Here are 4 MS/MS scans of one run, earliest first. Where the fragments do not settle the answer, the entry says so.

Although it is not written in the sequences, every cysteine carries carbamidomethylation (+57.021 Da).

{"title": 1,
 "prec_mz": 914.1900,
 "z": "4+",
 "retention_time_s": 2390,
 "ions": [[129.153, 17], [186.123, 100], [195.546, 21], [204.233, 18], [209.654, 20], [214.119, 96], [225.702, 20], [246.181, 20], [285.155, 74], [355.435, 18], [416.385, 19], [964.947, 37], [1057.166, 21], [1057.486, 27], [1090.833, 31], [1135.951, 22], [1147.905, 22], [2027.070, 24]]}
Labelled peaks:
246.181 → y2
964.947 → y18++
214.119 → b2
285.155 → b3
186.123 → a2
Putative IDs:
#1 NVAVTPSSADRVANGDGIPGDEQAENKEDDQAGVVK selected as M+1: 30%
#2 NVAVTPSSADRVAN[+0.9840]GDGIPGDEQAENKEDDQAGVVK: 25%
The 1 Da shift has two readings: isotope or deamidation.

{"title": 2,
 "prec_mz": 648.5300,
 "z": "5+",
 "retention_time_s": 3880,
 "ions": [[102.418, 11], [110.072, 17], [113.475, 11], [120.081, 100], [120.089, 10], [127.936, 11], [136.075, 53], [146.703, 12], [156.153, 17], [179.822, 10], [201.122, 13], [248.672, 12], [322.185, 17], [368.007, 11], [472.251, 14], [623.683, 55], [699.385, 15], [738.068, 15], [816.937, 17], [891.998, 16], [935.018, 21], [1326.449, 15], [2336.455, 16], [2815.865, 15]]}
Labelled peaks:
322.185 → y2
472.251 → y7++
935.018 → y15++
623.683 → y15+++
699.385 → y17+++
201.122 → internal SI
110.072 → immonium H
120.081 → immonium F
136.075 → immonium Y
Putative IDs:
#1 TSIDAYDNFDNISLAQRLEKHELIEFR selected as M+1: 45%
#2 TSIDAYDN[+0.9840]FDNISLAQRLEKHELIEFR: 10%
#3 TSIDAYDNFDN[+0.9840]ISLAQRLEKHELIEFR: 5%
The 1 Da shift has two readings: isotope or deamidation.

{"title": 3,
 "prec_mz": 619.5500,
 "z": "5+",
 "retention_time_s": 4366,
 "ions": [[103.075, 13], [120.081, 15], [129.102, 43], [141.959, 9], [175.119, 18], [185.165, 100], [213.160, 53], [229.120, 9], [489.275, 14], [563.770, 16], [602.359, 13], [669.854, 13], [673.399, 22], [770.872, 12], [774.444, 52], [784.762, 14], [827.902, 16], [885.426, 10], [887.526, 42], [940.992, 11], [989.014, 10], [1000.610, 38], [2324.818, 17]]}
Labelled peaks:
175.119 → y1
489.275 → y4
602.359 → y5
673.399 → y6
774.444 → y7
887.526 → y8
1000.610 → y9
213.160 → b2
185.165 → a2
120.081 → immonium F
Putative IDs:
#1 IVLDNSVFSEHRNLQNLLILTAIKADR selected as M+1: 45%
#2 IVLDNSVFSEHRNLQN[+0.9840]LLILTAIKADR: 15%
#3 IVLDNSVFSEHRN[+0.9840]LQNLLILTAIKADR: 15%
#4 IVLDN[+0.9840]SVFSEHRNLQNLLILTAIKADR: 10%
The 1 Da shift has two readings: isotope or deamidation.

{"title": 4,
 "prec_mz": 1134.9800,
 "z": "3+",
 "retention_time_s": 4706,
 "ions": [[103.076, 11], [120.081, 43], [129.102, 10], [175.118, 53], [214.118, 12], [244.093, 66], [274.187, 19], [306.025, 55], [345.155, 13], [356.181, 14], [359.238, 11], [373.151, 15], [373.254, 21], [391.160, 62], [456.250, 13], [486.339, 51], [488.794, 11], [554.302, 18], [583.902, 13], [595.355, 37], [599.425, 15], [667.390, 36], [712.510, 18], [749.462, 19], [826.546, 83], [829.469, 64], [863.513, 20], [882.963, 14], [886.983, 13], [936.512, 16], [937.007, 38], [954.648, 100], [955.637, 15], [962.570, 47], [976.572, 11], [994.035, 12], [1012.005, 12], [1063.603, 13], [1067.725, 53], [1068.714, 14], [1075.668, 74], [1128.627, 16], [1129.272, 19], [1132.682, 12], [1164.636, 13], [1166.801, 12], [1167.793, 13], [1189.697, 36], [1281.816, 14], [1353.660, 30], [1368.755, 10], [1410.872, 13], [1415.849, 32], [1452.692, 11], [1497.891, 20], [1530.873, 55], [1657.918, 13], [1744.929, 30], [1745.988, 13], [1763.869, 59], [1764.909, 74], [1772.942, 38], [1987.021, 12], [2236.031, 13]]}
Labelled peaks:
175.118 → y1
274.187 → y2
373.254 → y3
486.339 → y4
599.425 → y5
712.510 → y6
826.546 → y7
954.648 → y8
1067.725 → y9
1166.801 → y10
583.902 → y10++
1281.816 → y11
1410.872 → y12
1497.891 → y13
749.462 → y13++
1657.918 → y14
829.469 → y14++
1772.942 → y15
886.983 → y15++
936.512 → y16++
1987.021 → y17
994.035 → y17++
1063.603 → y29+++
214.118 → b2
554.302 → b5
667.390 → b6
863.513 → b8
962.570 → b9
1075.668 → b10
1132.682 → b11
1189.697 → b12
595.355 → b12++
1415.849 → b14
1530.873 → b15
1128.627 → parent-H2O+++
937.007 → y16++ iso1
Putative IDs:
#1 VNPSRLPVVIGGLLDVDCSEDVIKNLILVVR selected as M+1: 99%

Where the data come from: Source species: Homo sapiens. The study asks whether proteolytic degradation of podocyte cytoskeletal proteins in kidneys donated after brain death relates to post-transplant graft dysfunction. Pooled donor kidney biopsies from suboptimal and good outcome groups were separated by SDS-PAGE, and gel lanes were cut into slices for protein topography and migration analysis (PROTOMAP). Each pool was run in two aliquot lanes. Recorded for this sample: run type: fraction series; material: kidney cortex biopsy, pooled; fraction: gel slice 05. The peptides result from digestion with trypsin. The spectra were recorded on Q Exactive HF.